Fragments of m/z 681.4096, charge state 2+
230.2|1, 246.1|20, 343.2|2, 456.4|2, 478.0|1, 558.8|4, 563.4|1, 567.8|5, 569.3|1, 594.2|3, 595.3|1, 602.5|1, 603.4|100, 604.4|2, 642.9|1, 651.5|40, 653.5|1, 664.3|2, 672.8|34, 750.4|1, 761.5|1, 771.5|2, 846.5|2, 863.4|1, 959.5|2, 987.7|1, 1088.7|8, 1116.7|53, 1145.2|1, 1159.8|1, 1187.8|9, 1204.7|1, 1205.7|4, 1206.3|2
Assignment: [TMT6plex]-LLLPWLEAR and a sodium ion in place of a proton (+21.982 Da), position not fixed by the fragments
Certainty: 0.70
Alternative assignments: something unlisted, probability 0.30
Precursor neutral mass: 1360.805 Da
Identified fragments: 246.1 = y(2) +AR | 456.4 = b(2) +[TMT6plex]-LL | 1116.7 = b(7) | 1187.8 = b(8) +A | 1088.7 = a(7) | 672.8 = parent-H2O 2+

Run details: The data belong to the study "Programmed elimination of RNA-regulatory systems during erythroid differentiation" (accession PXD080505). The study covers Homo sapiens and Mus musculus. Conditions of this sample: material: sorted blood reticulocytes; method: TMT multiplexed, SPS-MS3 with FAIMS; fraction: BPRP fraction 02. Digestion: trypsin. The spectra were recorded with CID fragmentation. MS2 resolution: low (0.5 m/z tolerance).